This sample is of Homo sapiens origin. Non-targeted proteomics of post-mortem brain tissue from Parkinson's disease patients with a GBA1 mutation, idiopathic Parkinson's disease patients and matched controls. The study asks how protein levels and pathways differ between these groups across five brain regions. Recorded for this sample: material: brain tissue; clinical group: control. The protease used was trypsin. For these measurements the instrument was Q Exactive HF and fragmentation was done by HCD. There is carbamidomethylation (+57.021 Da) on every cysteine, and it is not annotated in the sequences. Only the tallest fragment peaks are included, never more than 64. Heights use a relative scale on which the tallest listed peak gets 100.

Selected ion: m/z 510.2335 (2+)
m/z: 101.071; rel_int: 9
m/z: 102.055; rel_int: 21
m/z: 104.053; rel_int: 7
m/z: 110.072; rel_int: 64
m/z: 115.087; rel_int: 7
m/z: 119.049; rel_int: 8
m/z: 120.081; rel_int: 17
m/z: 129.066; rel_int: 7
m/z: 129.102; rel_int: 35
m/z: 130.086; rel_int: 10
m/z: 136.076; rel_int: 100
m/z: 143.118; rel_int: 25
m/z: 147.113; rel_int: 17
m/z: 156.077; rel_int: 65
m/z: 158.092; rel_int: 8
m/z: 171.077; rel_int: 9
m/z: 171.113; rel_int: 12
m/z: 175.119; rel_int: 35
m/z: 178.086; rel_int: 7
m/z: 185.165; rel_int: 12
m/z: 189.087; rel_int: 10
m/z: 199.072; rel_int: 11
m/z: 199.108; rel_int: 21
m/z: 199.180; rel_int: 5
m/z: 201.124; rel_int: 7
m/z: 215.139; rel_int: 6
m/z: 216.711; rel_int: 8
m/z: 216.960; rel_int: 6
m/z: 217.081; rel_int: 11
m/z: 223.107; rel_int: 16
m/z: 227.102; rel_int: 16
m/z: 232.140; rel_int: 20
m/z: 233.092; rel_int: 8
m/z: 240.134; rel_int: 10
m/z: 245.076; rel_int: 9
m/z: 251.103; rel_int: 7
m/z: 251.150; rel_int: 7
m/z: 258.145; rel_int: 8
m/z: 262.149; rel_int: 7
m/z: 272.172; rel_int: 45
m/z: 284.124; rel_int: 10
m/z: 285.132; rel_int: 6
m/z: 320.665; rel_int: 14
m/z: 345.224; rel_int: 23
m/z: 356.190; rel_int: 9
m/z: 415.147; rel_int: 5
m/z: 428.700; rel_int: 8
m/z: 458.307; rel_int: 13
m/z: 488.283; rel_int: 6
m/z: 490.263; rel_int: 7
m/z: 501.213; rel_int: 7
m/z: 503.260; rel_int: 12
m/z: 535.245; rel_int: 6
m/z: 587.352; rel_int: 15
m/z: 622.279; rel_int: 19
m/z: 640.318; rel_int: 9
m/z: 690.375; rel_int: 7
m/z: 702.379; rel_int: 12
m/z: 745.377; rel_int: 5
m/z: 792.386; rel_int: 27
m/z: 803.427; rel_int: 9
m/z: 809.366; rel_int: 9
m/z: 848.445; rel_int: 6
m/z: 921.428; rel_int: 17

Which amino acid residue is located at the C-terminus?
H, histidine.

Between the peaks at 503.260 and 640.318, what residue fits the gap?
The difference is 137.058, which corresponds to histidine (H), residue mass 137.059.

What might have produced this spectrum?
* YSEHFSIH (99%)

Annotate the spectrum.
imm(E) 102.055; imm(H) 110.072; imm(F) 120.081; imm(Y) 136.076; y1 156.077; a2 223.107; b2-H2O 233.092; b2 251.103; y2-H2O 251.150; y5^2 320.665; y3 356.190; y7^2 428.700; y4 503.260; y5 640.318

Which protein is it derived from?
Myelin-associated oligodendrocyte basic protein (MOBP, Q13875), residues 18 to 25.

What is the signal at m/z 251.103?
The identity of the m/z 251.103 peak is b2: the first 2 residues (YS), charge 1+.

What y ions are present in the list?
y1, y3, y4, y5 and y7.